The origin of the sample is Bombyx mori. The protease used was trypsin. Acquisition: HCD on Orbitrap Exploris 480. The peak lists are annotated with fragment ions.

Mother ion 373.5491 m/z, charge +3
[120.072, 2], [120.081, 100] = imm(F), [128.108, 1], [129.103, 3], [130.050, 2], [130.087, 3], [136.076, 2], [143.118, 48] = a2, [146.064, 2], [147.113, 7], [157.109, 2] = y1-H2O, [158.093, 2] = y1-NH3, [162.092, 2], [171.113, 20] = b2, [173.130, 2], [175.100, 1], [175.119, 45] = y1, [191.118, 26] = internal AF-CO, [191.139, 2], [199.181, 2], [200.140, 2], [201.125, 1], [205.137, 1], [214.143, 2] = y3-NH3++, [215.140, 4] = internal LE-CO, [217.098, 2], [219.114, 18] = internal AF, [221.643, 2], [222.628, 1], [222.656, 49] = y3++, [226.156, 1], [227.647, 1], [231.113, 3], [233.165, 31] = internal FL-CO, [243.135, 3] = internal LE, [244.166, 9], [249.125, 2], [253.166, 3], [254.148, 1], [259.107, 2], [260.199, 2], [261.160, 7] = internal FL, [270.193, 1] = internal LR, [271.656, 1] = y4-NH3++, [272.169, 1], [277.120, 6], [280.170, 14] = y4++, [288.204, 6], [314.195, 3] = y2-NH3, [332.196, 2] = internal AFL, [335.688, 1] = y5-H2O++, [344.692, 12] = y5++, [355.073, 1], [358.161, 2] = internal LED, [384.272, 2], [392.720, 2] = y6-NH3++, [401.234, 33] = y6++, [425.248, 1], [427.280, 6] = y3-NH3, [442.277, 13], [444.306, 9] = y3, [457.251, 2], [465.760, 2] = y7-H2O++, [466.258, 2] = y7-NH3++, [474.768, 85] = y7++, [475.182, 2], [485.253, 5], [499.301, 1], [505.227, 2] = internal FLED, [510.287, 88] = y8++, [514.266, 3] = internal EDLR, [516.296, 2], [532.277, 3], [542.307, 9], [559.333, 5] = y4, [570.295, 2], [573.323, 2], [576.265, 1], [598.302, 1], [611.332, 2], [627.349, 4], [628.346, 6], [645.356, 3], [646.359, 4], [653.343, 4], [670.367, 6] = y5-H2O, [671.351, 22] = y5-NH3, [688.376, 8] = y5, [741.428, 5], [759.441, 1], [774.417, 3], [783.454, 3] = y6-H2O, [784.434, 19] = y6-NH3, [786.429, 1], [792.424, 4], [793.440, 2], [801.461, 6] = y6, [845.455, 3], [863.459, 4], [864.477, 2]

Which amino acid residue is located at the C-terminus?
R, that is, arginine.

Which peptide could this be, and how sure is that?
VAFLEDLRR, probability 99%

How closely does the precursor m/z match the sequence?
Computed m/z 373.5487, giving +1.0 ppm error.